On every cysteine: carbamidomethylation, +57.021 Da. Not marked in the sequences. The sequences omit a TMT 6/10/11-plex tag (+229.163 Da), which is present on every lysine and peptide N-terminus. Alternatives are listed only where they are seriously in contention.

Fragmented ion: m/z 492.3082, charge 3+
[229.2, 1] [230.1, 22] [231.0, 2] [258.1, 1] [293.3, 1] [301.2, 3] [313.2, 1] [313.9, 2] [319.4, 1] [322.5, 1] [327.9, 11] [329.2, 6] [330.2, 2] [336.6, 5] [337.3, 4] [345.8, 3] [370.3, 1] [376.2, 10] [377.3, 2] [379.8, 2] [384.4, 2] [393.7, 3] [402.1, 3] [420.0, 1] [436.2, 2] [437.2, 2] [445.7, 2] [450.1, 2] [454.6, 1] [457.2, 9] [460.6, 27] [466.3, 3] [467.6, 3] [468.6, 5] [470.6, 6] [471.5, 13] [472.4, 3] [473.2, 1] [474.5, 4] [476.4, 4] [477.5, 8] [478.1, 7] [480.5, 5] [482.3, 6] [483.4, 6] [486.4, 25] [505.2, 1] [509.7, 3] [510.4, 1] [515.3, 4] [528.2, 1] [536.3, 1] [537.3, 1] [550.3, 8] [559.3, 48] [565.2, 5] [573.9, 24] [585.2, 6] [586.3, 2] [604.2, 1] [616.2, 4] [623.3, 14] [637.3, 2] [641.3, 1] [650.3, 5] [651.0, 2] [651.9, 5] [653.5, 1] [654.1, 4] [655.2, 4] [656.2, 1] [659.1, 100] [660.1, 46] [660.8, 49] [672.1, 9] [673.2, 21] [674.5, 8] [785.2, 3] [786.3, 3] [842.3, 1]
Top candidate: VQQSLGTRK
Reliability: near certain
Molecular formula: C58[13C]8H117N17[15N]2O18
Theoretical neutral mass: 1473.9033 Da
Precursor error: -0.4 ppm
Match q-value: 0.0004
Protein: eIF5-mimic protein 1 (Bzw2, Q91VK1)
Organism: Mus musculus
Peaks accounted for: 376.2 = y_1; 345.8 = y_4++; 402.1 = y_5++; 509.7 = y_7++; 573.9 = y_8++; 329.2 = b_1; 457.2 = b_2; 585.2 = b_3; 672.1 = b_4; 550.3 = b_8++; 515.3 = y_2-NH3; 327.9 = b_4-H2O++; 301.2 = a_1; 486.4 = parent-H2O+++; 377.3 = y_1 isotope; 586.3 = b_3 isotope

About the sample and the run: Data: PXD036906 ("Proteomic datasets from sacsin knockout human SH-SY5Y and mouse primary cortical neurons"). Biological source: Mus musculus. The digesting enzyme was trypsin. Fragmentation was done with CID. The fragment scans are low resolution (about ±0.5 m/z).